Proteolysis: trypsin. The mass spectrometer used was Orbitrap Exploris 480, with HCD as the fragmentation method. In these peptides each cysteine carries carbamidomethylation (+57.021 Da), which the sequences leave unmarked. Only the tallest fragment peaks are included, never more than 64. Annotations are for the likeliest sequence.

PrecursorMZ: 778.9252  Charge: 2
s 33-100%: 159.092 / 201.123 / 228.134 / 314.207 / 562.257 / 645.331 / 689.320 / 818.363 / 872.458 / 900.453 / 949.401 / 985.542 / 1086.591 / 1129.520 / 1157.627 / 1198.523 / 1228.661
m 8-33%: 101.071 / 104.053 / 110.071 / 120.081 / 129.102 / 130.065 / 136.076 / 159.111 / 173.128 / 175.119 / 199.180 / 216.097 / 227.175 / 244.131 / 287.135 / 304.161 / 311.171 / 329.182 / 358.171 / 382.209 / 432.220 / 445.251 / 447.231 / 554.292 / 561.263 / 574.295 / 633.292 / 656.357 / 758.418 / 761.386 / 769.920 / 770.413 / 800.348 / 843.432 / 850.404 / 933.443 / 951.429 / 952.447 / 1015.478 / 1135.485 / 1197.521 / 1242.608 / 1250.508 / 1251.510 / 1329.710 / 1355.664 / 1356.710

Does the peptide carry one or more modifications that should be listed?
The answer is no.

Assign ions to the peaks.
175.119,y1
445.251,y4
574.295,y5
645.331,y6
758.418,y7
872.458,y8
985.542,y9
1086.591,y10
1157.627,y11
1228.661,y12
1329.710,y13
228.134,b2
329.182,b3
656.357,y13-H2O 2+
311.171,b3-H2O
382.209,b4-H2O
554.292,b6-H2O
769.920,prec-H2O 2+
770.413,prec-NH3 2+
244.131,internal-TAA
287.135,internal-NTA
358.171,internal-NTAA
101.071,Q immonium

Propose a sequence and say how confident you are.
1. INTAATLNLAEQAAR - confident
Likely interfering peptide: IGEVHDGAATMDWMEQEQER/3 at m/z 778.00, with y2 304.161, y3 432.220, y4 561.263, y5 689.320, y6 818.363, b9 850.404, y7 949.401, y8 1135.485, b12 1197.521, y9 1250.508